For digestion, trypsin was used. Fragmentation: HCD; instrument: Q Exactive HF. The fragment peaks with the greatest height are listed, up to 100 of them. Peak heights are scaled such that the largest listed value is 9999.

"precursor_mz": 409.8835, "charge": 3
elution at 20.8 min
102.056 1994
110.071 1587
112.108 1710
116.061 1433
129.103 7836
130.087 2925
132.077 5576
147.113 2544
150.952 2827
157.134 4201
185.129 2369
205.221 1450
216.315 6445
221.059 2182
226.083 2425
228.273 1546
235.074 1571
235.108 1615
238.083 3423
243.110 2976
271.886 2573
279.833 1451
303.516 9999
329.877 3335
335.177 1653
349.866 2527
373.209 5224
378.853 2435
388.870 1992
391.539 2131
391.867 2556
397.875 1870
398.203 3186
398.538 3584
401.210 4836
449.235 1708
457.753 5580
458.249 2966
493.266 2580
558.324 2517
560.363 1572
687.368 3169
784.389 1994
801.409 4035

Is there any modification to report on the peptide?
No reportable modification.

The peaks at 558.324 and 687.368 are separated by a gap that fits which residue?
Gap of 129.044 observed, consistent with residue mass 129.043 for glutamate (E).

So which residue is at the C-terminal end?
Lysine, written K.

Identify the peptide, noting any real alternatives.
{"NQALNEGKPEK": "high"}

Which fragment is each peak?
129.103 (y(1)-H2O) | 457.753 (y(8)++) | 373.209 (y(3)) | 401.210 (y(7)++) | 801.409 (y(7)) | 687.368 (y(6)) | 243.110 (b(2)) | 130.087 (y(1)-NH3) | 493.266 (y(9)++) | 147.113 (y(1)) | 558.324 (y(5)) | 226.083 (b(2)-NH3) | 102.056 (imm. E) | 784.389 (y(7)-NH3) | 449.235 (y(8)-NH3++)

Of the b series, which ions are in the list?
b2.

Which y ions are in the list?
y1, y3, y5, y6, y7, y8 and y9.

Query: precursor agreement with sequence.
Theoretical m/z 409.8824; mass error +2.6 ppm.

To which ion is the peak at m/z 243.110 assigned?
Peak m/z 243.110 -> b(2): the first 2 residues (NQ), charge 1+.